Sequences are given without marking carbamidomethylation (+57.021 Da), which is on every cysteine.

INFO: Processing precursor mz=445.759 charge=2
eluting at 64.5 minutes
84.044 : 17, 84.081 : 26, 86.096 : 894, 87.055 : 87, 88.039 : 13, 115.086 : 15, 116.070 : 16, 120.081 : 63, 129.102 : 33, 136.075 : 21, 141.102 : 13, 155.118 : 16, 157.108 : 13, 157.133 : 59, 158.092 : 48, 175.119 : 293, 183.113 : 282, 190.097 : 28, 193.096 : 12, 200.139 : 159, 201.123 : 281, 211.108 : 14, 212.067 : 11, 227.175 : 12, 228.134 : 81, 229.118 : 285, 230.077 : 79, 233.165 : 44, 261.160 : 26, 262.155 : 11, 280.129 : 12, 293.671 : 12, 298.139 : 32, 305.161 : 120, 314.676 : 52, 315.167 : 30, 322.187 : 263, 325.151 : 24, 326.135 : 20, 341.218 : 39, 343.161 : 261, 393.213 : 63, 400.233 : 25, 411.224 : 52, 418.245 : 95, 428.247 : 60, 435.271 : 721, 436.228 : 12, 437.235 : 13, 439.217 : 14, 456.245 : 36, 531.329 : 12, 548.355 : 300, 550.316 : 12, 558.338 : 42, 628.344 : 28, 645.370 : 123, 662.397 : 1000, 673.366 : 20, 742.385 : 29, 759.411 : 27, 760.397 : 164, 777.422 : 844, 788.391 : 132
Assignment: LDNILFR
Posterior probability: 99%
Lower-ranked matches: none
Explained intensity: 86%
Cleavages seen: 6 of 6
Protein match: Small ribosomal subunit protein uS4c (rps4, D5MAG9)
Residues: 88-94
Precursor neutral mass: 889.503 Da
Residues whose order the peaks leave open: none
Identified fragments: 175.119 is y1+, 322.187 is y2+, 435.271 is y3+, 548.355 is y4+, 662.397 is y5+, 777.422 is y6+, 229.118 is b2+, 343.161 is b3+, 456.245 is b4+, 157.108 is y1-H2O+, 158.092 is y1-NH3+, 305.161 is y2-NH3+, 418.245 is y3-NH3+, 531.329 is y4-NH3+, 645.370 is y5-NH3+, 759.411 is y6-H2O+, 760.397 is y6-NH3+, 211.108 is b2-H2O+, 325.151 is b3-H2O+, 326.135 is b3-NH3+, 439.217 is b4-NH3+, 201.123 is a2+, 315.167 is a3+, 428.247 is a4+, 200.139 is int(NI-CO), 227.175 is int(IL), 228.134 is int(NI), 230.077 is int(DN), 233.165 is int(LF-CO), 261.160 is int(LF), 341.218 is int(NIL), 86.096 is immonium L/I, 87.055 is immonium N, 88.039 is immonium D, 120.081 is immonium F

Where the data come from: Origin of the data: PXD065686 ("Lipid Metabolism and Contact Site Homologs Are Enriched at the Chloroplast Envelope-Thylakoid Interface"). The sample was sourced from Lathyrus oleraceus. Digestion: trypsin. Instrument = Orbitrap Eclipse.